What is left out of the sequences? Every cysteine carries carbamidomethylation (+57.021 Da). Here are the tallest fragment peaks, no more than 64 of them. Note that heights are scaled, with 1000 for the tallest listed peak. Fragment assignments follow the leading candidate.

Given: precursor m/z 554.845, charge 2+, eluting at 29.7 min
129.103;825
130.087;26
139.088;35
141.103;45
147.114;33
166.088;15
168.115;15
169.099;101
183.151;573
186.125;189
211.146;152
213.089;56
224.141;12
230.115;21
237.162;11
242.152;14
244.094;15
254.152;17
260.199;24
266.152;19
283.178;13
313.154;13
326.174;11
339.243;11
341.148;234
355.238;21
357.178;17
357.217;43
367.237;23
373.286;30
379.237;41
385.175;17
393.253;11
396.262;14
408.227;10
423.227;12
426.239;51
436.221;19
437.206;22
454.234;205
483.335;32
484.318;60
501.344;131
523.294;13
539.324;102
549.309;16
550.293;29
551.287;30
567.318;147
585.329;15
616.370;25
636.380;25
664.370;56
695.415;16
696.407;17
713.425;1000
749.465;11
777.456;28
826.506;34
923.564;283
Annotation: 129.103 is y1-H2O; 130.087 is y1-NH3; 147.114 is y1; 168.115 is b2-H2O; 169.099 is b2-NH3; 183.151 is internal PI-CO; 186.125 is b2; 211.146 is internal PI; 213.089 is internal PD; 242.152 is internal QL; 244.094 is internal DQ; 260.199 is y2; 266.152 is b3-NH3; 283.178 is b3; 326.174 is internal IPD; 339.243 is internal KPI; 341.148 is internal PDQ; 355.238 is internal QLL; 357.178 is internal DQL; 357.217 is y6^2+; 373.286 is y3; 379.237 is b4-NH3; 396.262 is b4; 423.227 is internal PIPD; 454.234 is internal IPDQ; 483.335 is y4-H2O; 484.318 is y4-NH3; 501.344 is y4; 551.287 is internal PIPDQ; 567.318 is internal PDQLL; 616.370 is y5; 664.370 is internal PIPDQL; 695.415 is y6-H2O; 713.425 is y6; 826.506 is y7; 923.564 is y8
Interpretation: GKPIPDQLLK
Posterior probability: 0.99
Modified residues: none | Molecular formula: C51H89N13O14 | Calculated monoisotopic mass: 1107.6652 Da | Intensity explained: 89% | Species: Homo sapiens | Order not fixed by the main ion series: G1-K2

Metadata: The sample material stems from Homo sapiens. Which fragmentation method? HCD.